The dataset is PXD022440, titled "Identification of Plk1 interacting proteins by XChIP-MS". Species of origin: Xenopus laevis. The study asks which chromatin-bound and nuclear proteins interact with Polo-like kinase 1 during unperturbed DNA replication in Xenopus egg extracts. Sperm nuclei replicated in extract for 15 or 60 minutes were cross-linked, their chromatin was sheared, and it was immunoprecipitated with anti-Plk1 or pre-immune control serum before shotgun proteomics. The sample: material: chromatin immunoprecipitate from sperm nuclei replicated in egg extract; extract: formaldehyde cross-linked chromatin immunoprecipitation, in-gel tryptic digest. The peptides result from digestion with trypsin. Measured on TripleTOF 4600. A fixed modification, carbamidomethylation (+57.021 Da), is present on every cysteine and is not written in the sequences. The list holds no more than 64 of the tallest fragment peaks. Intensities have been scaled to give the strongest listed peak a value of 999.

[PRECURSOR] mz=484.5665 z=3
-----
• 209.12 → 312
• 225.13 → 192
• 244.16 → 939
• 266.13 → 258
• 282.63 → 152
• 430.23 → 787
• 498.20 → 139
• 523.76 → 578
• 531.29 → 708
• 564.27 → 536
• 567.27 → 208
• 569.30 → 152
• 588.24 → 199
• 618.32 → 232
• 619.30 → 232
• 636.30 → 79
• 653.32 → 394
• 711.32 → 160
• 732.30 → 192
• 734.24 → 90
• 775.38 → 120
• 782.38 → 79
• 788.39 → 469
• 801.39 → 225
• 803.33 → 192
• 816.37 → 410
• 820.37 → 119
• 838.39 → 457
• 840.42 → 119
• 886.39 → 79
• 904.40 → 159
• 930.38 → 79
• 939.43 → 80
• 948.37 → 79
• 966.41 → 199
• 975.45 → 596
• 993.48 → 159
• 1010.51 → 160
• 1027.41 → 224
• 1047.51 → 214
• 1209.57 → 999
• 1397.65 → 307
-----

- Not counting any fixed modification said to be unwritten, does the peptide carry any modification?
  Negative.

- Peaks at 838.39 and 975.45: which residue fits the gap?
  The residue matching the gap of 137.06 is histidine (H), residue mass 137.06.

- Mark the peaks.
  244.16 is y2 +PK | 430.23 is y4 +GE | 531.29 is y5 +T | 618.32 is y6 +S | 838.39 is y8 +GY | 975.45 is y9 +H | 523.76 is y10(2+) +A | 1209.57 is y11 +Y | 820.37 is y8-H2O | 653.32 is y12-NH3(2+) | 225.13 is b2-H2O | 816.37 is b7-H2O

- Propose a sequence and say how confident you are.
  * ELYAHGYSTGEPK (99%)

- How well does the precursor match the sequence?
  Error in ppm: +3.3 (calculated m/z 484.5649).

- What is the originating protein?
  Glutathione S-transferase 3, mitochondrial (mgst3.L, Q5PQ49), residues 98 to 110.

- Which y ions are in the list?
  y2, y4, y5, y6, y8, y9, y10 and y11.